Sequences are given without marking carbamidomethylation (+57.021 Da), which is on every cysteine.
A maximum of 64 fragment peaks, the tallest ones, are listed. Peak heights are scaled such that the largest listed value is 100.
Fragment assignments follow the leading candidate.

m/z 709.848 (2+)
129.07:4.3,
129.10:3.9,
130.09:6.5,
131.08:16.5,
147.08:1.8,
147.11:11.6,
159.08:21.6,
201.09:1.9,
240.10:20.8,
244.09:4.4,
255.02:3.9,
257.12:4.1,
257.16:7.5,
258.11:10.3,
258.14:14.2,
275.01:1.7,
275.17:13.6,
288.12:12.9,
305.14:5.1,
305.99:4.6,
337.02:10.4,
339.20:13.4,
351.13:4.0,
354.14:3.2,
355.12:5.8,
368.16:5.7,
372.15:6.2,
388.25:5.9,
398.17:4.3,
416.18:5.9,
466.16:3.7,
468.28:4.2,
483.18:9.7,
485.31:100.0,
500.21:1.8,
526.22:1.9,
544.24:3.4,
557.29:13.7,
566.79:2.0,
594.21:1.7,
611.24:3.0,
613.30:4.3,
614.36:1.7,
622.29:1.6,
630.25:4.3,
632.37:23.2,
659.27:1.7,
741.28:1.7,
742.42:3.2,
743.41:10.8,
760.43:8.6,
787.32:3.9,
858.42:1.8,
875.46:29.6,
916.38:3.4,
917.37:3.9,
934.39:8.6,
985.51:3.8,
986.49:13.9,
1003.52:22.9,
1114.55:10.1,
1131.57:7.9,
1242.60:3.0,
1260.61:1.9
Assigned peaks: {"y1 +K": 147.11, "y2 +Q": 275.17, "y3 +L": 388.25, "y4 +P": 485.31, "y5 +F": 632.37, "y6 +Q": 760.43, "y7 +D": 875.46, "y8 +Q": 1003.52, "y9 +Q": 1131.57, "y10 +E": 1260.61, "b2 +SA": 159.08, "b3 +E": 288.12, "b4 +Q": 416.18, "b5 +Q": 544.24, "b6 +D": 659.27, "b7 +Q": 787.32, "b8 +F": 934.39, "y1-H2O": 129.10, "y1-NH3": 130.09, "y2-H2O": 257.16, "y2-NH3": 258.14, "y4-NH3": 468.28, "y6-NH3": 743.41, "y8-H2O": 985.51, "y8-NH3": 986.49, "y9-NH3": 1114.55, "y9-H2O²⁺": 557.29, "y10-H2O": 1242.60, "y10-NH3²⁺": 622.29, "b4-H2O": 398.17, "b5-H2O": 526.22, "b8-H2O": 916.38, "b8-NH3": 917.37, "a2": 131.08, "internal AE": 201.09, "internal EQ-H2O": 240.10, "internal QD": 244.09, "internal QQ": 257.12, "internal EQ": 258.11, "internal PLQ": 339.20, "internal QQD": 372.15, "internal QQDQ": 500.21}
Best match: SAEQQDQFPLQK (99%)
PTMs: none | Molecular formula: C61H95N17O22 | Calculated monoisotopic mass: 1417.6838 Da | Explained intensity: 84% | Cleavages seen: 10 of 11 | Protein: Inactive peptidyl-prolyl cis-trans isomerase FKBP6 (FKBP6, O75344) | Organism: Homo sapiens | Observed mass: 1417.681 Da | Stretches of unproven order: S1-A2

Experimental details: Source species: Homo sapiens. Peptides were fragmented with HCD.